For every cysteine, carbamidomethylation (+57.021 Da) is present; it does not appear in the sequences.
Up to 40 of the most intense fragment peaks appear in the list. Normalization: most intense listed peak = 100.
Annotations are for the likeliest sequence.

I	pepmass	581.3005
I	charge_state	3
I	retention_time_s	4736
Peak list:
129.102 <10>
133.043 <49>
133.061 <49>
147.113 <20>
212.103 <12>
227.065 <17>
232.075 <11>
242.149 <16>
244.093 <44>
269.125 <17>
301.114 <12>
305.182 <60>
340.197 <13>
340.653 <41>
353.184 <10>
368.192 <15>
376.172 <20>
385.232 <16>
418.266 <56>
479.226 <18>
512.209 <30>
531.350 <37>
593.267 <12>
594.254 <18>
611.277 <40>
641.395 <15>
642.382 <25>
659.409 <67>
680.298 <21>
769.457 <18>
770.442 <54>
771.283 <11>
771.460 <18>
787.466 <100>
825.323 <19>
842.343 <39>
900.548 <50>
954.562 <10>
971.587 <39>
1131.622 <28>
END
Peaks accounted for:
147.113 y1 +K
305.182 y3 +GT
418.266 y4 +L
531.350 y5 +I
659.409 y6 +Q
787.466 y7 +Q
900.548 y8 +L
971.587 y9 +A
1131.622 y10 +C
244.093 b2 +DQ
301.114 b3 +G
512.209 b5 +PN
611.277 b6 +V
842.343 b8 +CA
129.102 y1-H2O
641.395 y6-H2O
642.382 y6-NH3
769.457 y7-H2O
770.442 y7-NH3
385.232 y7-H2O 2+
954.562 y9-NH3
227.065 b2-NH3
593.267 b6-H2O
594.254 b6-NH3
825.323 b8-NH3
212.103 PN internal
232.075 CA internal
242.149 LQ internal
269.125 GPN internal
368.192 GPNV internal
133.043 imm(C(cam))
Candidate sequences:
  DQGPNVCALQQILGTK [confident, 99%]
PTMs: only the fixed ones
Elemental formula: C73H124N22O25S
Calculated mass: 1740.8829 Da
Mass error: -1.8 ppm
Intensity explained: 83%
Bonds covered: 12 of 15
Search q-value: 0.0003
From protein: Periostin (Postn, A0A8I6AHK0)
Position in protein: 40-55
Measured neutral mass: 1740.880 Da

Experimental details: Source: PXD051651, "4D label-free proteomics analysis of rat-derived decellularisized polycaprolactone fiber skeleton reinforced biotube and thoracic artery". Taxon: Rattus norvegicus. Experimental condition: material: decellularized polycaprolactone fiber reinforced biotube. Digestion protease: trypsin. The measurements used Orbitrap Fusion as the mass spectrometer and HCD for fragmentation.